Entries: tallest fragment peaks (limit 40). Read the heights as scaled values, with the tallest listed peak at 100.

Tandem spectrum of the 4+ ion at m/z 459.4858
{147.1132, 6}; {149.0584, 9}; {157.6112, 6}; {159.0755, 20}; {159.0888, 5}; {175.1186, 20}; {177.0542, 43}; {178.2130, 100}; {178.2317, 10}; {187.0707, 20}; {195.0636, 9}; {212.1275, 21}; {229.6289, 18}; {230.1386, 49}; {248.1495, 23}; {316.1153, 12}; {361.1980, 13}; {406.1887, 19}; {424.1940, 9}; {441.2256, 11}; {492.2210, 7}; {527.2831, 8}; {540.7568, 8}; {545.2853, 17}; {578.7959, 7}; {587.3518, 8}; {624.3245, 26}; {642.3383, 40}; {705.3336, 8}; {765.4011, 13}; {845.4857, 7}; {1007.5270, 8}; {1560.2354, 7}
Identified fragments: y1 (175.1186) | y2 (361.1980) | y3++ (229.6289) | y4 (545.2853) | y5 (642.3383) | b2 (187.0707) | b3 (316.1153) | b9++ (540.7568) | y3-NH3 (441.2256) | y5-H2O (624.3245) | a2 (159.0755) | imm(W) (159.0888)
Match: GEELK(+114.04)GHNTLPSPWR
Confidence: firm, 99%
Next best: none found
PTMs: a diglycine remnant of ubiquitin on K5
Share of listed intensity explained: 36%
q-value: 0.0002
Measured neutral mass: 1833.914 Da

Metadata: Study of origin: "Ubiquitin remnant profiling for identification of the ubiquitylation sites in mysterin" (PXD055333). Derived from Homo sapiens. Sample conditions: strain: HEK293T; material: cells; genotype: mysterin RZ finger mutant (H4509A) overexpression; extract: K-ε-GG ubiquitin remnant peptide enrichment. Protein cleavage by trypsin. Run on Orbitrap Fusion Lumos, fragmented with HCD.